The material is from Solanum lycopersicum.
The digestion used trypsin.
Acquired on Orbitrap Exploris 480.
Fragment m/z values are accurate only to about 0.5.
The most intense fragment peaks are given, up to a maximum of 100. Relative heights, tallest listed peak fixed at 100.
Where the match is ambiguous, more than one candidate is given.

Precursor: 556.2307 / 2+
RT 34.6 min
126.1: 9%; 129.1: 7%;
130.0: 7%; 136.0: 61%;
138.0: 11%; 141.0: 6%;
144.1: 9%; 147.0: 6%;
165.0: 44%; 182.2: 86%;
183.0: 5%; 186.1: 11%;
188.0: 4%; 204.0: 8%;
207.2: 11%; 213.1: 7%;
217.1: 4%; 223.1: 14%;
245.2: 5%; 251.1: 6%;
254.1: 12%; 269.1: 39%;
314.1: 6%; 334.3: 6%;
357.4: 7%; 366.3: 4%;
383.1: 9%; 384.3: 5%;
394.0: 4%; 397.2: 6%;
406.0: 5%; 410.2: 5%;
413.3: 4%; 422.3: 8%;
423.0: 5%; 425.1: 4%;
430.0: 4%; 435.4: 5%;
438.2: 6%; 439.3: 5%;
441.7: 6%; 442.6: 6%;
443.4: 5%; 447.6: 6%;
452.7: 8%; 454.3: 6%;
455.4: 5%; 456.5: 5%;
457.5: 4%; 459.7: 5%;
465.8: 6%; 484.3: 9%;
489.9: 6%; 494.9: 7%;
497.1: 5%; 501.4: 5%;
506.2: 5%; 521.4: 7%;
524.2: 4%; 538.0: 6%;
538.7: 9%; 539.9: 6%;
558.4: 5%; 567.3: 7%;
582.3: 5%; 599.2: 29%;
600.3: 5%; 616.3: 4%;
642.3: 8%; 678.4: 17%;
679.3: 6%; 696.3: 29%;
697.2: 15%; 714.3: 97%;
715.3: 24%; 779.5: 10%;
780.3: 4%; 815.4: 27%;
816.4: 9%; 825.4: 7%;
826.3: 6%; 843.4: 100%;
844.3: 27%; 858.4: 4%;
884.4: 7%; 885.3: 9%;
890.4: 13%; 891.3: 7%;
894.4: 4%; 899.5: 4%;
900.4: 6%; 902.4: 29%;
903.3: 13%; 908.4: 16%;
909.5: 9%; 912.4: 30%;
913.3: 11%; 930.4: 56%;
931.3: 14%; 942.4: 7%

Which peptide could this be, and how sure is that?
RPETDDESY (confidence 0.99)

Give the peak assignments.
129.1  a1
136.0  Imm-Y
165.0  y1-NH3
182.2  y1
251.1  y2-H2O
254.1  b2
269.1  y2
383.1  b3
422.3  b7 2+
484.3  b4
582.3  b5-NH3
599.2  b5
600.3  b5 M+1
696.3  b6-H2O
714.3  b6
715.3  b6 M+1
815.4  a7
825.4  b7-H2O
843.4  b7
844.3  b7 M+1
902.4  a8
912.4  b8-H2O
930.4  b8
931.3  b8 M+1